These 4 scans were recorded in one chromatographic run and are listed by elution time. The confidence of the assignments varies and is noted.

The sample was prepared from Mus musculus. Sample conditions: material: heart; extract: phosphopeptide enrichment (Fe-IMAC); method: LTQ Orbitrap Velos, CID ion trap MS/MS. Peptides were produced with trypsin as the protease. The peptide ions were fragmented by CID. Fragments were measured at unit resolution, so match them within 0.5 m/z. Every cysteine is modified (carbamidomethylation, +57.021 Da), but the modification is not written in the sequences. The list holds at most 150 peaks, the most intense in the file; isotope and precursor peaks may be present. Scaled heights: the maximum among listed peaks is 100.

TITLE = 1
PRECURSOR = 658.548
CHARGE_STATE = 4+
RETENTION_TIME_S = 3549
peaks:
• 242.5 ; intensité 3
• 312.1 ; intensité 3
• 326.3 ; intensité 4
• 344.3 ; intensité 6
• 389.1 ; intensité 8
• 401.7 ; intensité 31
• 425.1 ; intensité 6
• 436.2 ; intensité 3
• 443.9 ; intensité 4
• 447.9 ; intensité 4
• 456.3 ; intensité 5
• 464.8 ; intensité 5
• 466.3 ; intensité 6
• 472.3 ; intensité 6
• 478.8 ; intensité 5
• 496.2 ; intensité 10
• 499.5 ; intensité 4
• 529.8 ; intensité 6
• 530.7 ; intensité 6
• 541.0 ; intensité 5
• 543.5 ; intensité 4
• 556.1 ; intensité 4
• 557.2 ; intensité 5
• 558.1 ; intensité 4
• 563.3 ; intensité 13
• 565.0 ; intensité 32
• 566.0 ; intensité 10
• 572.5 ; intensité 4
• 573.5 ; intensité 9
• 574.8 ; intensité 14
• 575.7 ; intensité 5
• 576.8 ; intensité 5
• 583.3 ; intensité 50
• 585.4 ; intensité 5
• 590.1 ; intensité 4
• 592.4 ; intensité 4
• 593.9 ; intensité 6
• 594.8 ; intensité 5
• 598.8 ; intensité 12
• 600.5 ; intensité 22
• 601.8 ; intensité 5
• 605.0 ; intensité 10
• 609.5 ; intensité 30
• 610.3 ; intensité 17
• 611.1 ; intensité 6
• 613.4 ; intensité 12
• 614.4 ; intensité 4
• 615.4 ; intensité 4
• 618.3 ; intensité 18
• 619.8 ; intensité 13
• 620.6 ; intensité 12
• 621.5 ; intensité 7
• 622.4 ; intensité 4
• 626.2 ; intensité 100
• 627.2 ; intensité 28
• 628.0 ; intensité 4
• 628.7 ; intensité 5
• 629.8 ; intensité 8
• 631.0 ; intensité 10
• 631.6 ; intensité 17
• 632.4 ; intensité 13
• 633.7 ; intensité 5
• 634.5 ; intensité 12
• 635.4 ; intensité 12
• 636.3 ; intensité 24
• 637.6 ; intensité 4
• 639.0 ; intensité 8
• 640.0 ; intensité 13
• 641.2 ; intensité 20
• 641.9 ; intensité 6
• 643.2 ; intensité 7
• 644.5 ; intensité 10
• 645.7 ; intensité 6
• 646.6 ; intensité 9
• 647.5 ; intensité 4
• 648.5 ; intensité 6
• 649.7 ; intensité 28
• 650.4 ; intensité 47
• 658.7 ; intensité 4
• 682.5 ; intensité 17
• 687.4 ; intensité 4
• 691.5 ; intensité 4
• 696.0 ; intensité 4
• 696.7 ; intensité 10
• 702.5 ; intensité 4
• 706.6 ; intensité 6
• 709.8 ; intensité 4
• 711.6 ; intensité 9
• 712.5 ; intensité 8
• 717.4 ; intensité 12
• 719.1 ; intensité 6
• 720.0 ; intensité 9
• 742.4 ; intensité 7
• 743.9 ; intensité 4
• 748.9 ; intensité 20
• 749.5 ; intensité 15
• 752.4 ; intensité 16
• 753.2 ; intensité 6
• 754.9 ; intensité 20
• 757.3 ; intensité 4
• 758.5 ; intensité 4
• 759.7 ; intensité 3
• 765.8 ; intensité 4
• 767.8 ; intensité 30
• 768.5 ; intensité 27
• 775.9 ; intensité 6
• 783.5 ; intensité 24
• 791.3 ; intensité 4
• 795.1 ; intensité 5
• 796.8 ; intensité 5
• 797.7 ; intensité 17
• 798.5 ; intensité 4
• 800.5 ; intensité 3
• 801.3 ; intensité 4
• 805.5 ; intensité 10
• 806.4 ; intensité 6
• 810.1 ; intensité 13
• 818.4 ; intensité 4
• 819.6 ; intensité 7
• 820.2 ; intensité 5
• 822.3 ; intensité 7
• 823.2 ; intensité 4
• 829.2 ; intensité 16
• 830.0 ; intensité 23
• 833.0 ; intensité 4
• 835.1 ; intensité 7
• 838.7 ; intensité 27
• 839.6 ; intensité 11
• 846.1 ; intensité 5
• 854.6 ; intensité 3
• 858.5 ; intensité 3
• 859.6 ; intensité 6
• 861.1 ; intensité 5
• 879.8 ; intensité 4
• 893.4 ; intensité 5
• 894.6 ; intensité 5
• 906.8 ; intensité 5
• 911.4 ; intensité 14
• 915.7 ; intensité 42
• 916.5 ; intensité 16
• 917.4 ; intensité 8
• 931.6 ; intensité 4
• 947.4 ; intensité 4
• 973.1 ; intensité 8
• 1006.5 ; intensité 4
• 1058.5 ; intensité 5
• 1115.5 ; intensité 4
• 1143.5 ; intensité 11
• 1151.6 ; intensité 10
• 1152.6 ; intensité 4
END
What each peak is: y7++ = 401.7, y10++ = 574.8, y13++ = 752.4, y14++ = 810.1, y15++ = 838.7, y19+++ = 754.9, b9++ = 565.0, b15++ = 915.7, b5-H2O = 641.2
ID: [+27.9949]-VNKECCHGDLLECADDRAELAK (confidence 0.75)

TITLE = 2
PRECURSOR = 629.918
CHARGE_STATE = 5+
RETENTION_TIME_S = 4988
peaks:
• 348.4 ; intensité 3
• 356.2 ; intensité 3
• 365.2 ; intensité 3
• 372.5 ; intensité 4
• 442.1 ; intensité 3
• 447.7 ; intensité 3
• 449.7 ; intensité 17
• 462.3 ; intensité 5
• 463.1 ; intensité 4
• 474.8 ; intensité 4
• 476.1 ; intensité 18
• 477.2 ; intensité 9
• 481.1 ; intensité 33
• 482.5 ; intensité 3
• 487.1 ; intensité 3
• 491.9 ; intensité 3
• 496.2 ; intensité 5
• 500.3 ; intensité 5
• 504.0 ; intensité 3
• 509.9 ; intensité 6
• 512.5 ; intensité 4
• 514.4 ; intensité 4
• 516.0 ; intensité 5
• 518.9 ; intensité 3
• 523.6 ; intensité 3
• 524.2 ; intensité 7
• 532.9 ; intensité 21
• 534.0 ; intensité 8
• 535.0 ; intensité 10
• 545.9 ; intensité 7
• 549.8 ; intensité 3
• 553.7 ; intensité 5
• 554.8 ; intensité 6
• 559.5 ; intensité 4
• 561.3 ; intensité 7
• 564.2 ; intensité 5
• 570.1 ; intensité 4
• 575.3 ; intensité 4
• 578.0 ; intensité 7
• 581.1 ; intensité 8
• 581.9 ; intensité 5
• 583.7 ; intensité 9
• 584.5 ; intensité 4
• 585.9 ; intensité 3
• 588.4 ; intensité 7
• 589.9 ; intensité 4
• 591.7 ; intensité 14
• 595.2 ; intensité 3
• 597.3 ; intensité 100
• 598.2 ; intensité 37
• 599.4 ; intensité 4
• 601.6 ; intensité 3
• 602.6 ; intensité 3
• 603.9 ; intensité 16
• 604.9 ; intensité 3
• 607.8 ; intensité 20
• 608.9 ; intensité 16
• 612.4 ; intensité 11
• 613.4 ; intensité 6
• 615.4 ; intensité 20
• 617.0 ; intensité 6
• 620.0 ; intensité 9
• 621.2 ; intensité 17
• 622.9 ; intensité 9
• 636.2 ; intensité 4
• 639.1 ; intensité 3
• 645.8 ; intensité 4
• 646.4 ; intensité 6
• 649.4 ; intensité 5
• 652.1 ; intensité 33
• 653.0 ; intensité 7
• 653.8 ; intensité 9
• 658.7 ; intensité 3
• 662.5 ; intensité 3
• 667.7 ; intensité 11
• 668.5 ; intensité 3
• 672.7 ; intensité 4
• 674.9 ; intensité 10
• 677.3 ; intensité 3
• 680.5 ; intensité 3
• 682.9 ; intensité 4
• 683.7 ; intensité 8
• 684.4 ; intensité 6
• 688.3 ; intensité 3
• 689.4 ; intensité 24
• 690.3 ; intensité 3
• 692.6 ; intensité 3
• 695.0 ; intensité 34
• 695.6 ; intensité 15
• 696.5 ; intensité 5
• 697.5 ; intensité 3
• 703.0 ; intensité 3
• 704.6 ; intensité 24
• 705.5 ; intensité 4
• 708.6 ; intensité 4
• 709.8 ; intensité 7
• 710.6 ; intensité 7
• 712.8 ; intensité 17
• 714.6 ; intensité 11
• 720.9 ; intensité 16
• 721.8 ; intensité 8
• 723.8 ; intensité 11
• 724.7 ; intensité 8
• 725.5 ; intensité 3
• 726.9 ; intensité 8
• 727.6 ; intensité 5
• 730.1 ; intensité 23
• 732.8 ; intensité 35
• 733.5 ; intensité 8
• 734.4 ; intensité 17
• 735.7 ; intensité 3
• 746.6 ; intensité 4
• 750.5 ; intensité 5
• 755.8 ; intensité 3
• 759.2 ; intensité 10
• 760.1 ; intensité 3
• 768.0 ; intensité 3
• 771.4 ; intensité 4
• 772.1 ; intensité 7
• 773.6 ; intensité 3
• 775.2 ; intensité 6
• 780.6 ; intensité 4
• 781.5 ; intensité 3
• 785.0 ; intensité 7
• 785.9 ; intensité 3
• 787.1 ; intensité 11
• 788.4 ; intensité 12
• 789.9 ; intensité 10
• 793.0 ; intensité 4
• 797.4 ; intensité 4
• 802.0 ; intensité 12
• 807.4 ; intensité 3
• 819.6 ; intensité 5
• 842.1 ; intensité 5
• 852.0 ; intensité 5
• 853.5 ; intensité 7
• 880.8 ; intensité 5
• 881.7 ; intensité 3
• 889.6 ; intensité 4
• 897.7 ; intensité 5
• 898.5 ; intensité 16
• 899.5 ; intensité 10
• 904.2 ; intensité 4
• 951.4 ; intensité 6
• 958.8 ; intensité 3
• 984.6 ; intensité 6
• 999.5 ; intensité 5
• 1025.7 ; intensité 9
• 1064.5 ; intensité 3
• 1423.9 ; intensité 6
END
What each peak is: y8 = 898.5, y8++ = 449.7, y9 = 999.5, y11++ = 615.4, y13++ = 720.9, y18+++ = 652.1, y19+++ = 695.0, y21+++ = 787.1, b6 = 689.4, b7 = 788.4, b8 = 951.4, b9++ = 532.9, b10++ = 597.3, b18+++ = 683.7, y20+++ or b13++ = 732.8, b6 13C = 690.3, y8 13C = 899.5
ID: [+27.9949]-ALSDHHVYLEGTLLKPNMVTPGHACTQK (confidence 0.80)

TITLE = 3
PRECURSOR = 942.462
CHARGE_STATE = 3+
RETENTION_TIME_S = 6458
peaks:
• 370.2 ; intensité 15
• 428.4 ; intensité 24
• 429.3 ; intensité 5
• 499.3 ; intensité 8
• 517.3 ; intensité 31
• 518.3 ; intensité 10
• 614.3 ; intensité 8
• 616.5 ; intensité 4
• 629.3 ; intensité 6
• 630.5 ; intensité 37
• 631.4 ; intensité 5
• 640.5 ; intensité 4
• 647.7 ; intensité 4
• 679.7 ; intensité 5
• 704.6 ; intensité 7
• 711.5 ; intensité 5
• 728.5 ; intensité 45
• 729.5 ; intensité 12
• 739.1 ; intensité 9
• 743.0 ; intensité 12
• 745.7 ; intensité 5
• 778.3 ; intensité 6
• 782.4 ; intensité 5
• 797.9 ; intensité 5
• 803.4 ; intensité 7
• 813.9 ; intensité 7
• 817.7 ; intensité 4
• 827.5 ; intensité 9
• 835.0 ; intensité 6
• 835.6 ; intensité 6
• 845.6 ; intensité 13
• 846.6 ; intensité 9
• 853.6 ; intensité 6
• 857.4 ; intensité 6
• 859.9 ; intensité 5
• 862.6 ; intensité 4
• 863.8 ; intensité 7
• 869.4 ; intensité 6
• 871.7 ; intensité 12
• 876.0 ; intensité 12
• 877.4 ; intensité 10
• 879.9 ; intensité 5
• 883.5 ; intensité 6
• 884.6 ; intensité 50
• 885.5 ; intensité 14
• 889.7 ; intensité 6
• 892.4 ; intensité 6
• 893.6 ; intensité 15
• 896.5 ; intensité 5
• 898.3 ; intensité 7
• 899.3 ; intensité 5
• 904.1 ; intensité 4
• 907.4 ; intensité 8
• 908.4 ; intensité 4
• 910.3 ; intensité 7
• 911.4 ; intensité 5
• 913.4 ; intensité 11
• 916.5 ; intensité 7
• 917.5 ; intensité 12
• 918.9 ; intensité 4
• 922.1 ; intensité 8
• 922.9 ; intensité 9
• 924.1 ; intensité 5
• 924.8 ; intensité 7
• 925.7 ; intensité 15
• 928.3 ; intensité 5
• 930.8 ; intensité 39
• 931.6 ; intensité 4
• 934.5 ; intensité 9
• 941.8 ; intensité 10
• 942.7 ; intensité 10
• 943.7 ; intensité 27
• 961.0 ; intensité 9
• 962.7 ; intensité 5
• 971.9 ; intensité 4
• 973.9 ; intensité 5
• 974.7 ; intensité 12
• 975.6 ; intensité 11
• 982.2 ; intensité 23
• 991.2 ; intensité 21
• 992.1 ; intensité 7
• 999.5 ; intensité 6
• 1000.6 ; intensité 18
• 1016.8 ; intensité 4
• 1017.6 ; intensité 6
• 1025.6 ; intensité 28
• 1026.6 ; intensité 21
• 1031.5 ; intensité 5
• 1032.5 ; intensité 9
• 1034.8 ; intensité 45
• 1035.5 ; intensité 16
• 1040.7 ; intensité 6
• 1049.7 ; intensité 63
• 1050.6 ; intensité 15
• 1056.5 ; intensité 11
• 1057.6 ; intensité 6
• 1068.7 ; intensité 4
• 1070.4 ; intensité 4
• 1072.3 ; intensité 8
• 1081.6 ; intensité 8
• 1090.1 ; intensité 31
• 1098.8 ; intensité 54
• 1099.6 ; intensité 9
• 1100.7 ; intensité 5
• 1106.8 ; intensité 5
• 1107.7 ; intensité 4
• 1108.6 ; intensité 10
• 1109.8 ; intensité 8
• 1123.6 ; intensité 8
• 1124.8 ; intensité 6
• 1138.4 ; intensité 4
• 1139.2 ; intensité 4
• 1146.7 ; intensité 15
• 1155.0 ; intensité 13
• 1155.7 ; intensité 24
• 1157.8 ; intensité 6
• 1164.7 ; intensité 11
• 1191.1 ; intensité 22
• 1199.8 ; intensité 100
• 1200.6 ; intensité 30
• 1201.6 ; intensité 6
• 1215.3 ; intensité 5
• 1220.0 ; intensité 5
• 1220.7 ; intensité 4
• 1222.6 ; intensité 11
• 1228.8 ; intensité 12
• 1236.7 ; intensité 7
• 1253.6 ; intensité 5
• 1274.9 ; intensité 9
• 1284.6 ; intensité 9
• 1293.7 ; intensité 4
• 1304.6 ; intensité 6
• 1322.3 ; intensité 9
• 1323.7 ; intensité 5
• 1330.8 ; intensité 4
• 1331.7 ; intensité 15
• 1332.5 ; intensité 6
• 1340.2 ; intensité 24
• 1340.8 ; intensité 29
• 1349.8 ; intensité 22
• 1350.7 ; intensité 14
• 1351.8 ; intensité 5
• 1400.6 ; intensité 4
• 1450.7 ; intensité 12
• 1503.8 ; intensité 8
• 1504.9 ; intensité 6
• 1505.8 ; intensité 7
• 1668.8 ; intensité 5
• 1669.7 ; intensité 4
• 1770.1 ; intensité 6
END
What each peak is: y4 = 428.4, y6 = 614.3, y7 = 728.5, y8 = 827.5, y9 = 884.6, y10 = 999.5, y11 = 1056.5, y12 = 1157.8, y15++ = 739.1, y18++ = 917.5, y20++ = 1034.8, y21++ = 1098.8, y23++ = 1228.8, b3 = 370.2, b4 = 517.3, b5 = 630.5, b7 = 845.6, b10 = 1236.7, b11 = 1349.8, b12 = 1450.7, b14 = 1668.8, b14++ = 835.0, b19++ = 1049.7, b22++ = 1199.8, b25++ = 1340.2, y19-H2O++ = 982.2, y20-H2O++ = 1025.6, b11-H2O = 1331.7, b13-H2O = 1503.8, b24-H2O++ = 1274.9, y5 or b4-H2O = 499.3, y19++ or b18-H2O++ = 991.2, y22++ or b21-H2O++ = 1155.0, y4 13C = 429.3, b4 13C = 518.3, b5 13C = 631.4, y7 13C = 729.5, y11 13C = 1057.6, b11 13C = 1350.7, b13-H2O 13C = 1504.9, b14 13C = 1669.7
ID: [+27.9949]-IVEFLQSFDEITAM[+15.9949]TGDGVNDAPALK (confidence 0.90)
PTMs: formylation on the N-terminus and oxidation on M14
Chemical formula: C124H193N29O44S

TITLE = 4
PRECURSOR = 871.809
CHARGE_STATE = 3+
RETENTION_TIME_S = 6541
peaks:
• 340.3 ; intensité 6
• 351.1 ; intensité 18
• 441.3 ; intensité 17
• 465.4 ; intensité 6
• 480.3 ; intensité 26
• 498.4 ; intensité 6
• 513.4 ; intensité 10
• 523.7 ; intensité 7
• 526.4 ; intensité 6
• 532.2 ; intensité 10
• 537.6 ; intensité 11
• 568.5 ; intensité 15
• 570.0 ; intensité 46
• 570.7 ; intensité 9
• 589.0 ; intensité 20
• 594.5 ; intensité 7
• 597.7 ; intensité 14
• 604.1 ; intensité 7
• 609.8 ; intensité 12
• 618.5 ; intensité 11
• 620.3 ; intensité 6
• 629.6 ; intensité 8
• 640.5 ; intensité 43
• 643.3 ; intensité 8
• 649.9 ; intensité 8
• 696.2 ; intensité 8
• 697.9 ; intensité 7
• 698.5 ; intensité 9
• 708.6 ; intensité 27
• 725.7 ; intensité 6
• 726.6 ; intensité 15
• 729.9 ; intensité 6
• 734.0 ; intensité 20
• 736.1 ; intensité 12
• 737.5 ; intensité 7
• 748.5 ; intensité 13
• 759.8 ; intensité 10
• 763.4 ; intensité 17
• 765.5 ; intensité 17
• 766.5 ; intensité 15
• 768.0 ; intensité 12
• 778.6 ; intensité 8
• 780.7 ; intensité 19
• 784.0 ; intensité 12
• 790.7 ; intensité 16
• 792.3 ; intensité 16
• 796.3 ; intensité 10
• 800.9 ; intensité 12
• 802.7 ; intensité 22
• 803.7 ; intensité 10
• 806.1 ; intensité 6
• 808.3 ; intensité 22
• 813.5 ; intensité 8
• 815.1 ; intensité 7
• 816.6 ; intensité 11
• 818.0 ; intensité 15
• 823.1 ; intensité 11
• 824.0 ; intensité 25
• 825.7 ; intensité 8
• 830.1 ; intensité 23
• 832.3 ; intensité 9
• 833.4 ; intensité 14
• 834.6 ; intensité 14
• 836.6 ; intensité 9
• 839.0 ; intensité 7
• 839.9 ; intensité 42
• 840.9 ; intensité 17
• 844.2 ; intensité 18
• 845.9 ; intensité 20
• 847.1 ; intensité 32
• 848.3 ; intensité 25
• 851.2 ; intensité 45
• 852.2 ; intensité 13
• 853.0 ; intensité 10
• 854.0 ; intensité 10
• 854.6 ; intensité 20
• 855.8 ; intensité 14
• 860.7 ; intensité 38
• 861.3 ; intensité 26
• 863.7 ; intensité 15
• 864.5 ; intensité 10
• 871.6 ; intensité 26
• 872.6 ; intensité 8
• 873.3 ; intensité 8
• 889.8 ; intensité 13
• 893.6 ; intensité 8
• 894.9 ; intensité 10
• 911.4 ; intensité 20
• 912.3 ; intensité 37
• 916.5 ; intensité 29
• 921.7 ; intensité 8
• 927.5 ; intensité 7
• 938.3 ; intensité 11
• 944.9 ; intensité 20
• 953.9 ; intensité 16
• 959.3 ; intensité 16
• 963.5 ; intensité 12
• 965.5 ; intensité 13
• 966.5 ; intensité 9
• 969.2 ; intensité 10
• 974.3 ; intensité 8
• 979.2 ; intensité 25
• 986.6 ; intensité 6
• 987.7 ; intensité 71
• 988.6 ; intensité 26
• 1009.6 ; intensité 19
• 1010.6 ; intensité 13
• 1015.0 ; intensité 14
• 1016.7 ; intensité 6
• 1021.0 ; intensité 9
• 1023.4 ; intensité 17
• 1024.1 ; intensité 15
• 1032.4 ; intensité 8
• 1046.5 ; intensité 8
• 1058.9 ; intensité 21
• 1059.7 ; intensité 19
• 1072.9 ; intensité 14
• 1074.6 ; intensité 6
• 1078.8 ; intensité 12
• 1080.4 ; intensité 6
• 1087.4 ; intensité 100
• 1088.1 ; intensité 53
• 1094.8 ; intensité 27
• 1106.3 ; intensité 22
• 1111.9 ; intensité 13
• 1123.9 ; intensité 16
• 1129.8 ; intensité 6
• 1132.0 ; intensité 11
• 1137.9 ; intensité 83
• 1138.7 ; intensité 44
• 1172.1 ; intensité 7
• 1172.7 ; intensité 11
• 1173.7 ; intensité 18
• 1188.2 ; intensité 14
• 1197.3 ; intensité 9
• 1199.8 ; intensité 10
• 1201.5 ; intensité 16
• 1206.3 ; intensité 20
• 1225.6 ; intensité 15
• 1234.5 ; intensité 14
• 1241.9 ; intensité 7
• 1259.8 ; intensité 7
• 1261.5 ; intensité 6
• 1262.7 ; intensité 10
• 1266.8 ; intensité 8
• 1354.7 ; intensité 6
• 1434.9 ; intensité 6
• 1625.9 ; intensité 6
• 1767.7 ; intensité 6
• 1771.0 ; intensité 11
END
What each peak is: y3 = 351.1, y6 = 594.5, y8 = 765.5, y10 = 965.5, y17++ = 894.9, y18++ = 959.3, y19++ = 987.7, y20++ = 1023.4, y21++ = 1058.9, y22++ = 1087.4, y23++ = 1137.9, b3 = 340.3, b4 = 441.3, b5 = 498.4, b7 = 640.5, b11 = 1009.6, b12 = 1172.7, b13 = 1259.8, b23++ = 1132.0, b5-H2O = 480.3, y10 13C = 966.5
ID: [+27.9949]-VLVTGAAGQIAYSLLYSIGNGSVFGK (confidence 0.90)
PTMs: formylation on the N-terminus
Chemical formula: C120H189N29O36